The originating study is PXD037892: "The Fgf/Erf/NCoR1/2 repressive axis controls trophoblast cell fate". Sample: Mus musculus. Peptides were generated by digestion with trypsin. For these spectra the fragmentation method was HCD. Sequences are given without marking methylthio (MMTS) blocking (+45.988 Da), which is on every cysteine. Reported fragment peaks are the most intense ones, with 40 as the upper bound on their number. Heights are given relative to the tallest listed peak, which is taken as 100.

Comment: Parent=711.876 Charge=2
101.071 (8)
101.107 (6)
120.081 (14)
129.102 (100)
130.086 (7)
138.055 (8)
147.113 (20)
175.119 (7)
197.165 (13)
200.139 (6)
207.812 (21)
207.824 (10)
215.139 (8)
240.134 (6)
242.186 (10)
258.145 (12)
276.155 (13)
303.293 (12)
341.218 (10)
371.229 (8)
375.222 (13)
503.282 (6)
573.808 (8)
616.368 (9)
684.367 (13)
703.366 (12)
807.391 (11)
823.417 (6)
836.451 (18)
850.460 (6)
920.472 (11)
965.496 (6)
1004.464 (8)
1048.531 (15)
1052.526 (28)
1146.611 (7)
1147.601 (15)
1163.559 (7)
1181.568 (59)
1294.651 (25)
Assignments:
- y1 +K, 147.113
- y2 +E, 276.155
- y3 +V, 375.222
- y4 +Q, 503.282
- y5 +L, 616.368
- y7 +GY, 836.451
- y8 +E, 965.496
- y9 +S, 1052.526
- y10 +E, 1181.568
- y11 +I, 1294.651
- b2 +KI, 242.186
- b3 +E, 371.229
- b7, 807.391
- b8 +L, 920.472
- b9 +Q, 1048.531
- b10 +V, 1147.601
- y1-H2O, 129.102
- y1-NH3, 130.086
- y2-H2O, 258.145
- y10-H2O, 1163.559
- a1, 101.107
- precursor-NH3 2+, 703.366
- int. LQV, 341.218
- Q immonium, 101.071
Peptide: KIESEGYLQVEK
Confidence: high, 99%
Chemical formula: C63H103N15O22; Calculated mass: 1421.7402 Da; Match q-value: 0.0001; Protein match: Centrosomal protein of 55 kDa (Cep55, Q8BT07); Precursor neutral mass: 1421.737 Da; Order not fixed by the main ion series: G6-Y7